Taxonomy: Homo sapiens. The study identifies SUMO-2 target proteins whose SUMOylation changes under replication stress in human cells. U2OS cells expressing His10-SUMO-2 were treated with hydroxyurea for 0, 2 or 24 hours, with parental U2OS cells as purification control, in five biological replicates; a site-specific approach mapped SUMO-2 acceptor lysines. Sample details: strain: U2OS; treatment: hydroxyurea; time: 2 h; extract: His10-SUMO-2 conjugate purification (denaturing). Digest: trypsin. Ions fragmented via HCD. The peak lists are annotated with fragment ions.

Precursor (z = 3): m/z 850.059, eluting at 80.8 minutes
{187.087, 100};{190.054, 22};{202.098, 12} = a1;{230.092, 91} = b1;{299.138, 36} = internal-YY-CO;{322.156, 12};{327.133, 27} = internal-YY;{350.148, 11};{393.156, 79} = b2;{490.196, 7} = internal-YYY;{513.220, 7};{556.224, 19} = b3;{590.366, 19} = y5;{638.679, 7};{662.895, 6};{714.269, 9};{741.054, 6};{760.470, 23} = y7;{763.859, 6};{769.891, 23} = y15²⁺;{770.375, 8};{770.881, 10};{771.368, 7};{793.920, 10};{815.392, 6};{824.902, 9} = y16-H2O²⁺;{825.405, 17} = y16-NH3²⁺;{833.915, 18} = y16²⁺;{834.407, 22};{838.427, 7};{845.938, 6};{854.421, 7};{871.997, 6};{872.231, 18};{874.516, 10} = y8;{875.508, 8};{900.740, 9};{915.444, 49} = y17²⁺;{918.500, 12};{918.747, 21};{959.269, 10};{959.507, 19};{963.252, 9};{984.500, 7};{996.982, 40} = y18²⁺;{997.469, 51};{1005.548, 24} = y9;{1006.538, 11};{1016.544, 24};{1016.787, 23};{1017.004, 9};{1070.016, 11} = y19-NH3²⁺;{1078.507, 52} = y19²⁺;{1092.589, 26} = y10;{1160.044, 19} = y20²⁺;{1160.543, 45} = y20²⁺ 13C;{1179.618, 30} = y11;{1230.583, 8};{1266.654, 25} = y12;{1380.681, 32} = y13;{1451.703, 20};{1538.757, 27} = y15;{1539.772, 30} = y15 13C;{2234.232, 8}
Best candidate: [+43.0058]-WYYYYQSANSSSMNGLSSLRK (prob. 99%)
Modifications: carbamylation on the N-terminus
Molecular formula: C113H162N30O36S
Monoisotopic mass: 2547.1489 Da
Organism: Homo sapiens
Order not fixed by the main ion series: S7-A8, G15-L16, S17-K21